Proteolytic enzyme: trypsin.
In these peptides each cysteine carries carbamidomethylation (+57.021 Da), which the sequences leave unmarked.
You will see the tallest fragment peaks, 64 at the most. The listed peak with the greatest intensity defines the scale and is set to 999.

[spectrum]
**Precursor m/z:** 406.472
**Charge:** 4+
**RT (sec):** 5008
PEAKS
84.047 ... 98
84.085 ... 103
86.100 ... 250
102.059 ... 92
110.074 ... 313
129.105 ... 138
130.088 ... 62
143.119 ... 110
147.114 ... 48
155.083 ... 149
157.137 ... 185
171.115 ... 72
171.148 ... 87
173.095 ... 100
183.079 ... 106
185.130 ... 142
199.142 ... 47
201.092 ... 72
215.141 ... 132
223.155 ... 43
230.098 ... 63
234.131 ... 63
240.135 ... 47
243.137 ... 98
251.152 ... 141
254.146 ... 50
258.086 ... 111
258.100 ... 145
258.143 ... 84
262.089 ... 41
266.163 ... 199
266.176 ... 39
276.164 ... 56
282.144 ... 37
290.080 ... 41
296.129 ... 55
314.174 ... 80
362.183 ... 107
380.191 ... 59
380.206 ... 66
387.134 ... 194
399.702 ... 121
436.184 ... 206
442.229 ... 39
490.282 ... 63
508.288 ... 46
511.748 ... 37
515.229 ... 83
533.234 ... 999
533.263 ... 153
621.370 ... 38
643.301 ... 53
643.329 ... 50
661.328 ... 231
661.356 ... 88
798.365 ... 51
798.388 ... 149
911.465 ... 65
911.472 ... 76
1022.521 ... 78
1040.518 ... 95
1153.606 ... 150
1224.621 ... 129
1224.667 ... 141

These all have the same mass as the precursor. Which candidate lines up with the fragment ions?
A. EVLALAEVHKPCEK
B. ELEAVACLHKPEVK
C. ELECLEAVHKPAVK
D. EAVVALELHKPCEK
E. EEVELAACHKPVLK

EAVVALELHKPCEK, labeled D. Matched ions (b and y): 6 for A, 2 for B, 2 for C, 10 for D and 1 for E.

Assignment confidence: confident
Peak assignments:
  147.114 y1 +K
  436.184 y3 +CE
  533.234 y4 +P
  661.328 y5 +K
  798.388 y6 +H
  399.702 y6^2
  911.472 y7 +L
  1040.518 y8 +E
  1153.606 y9 +L
  1224.621 y10 +A
  130.088 y1-NH3
  258.143 y2-H2O
  515.229 y4-H2O
  643.329 y5-H2O
  1022.521 y8-H2O
  511.748 y8-H2O^2
  183.079 b2-H2O
  282.144 b3-H2O
  173.095 a2
  362.183 int(ELH-H2O)
  380.191 int(ELH)
  387.134 int(PCE)
  508.288 int(ELHK)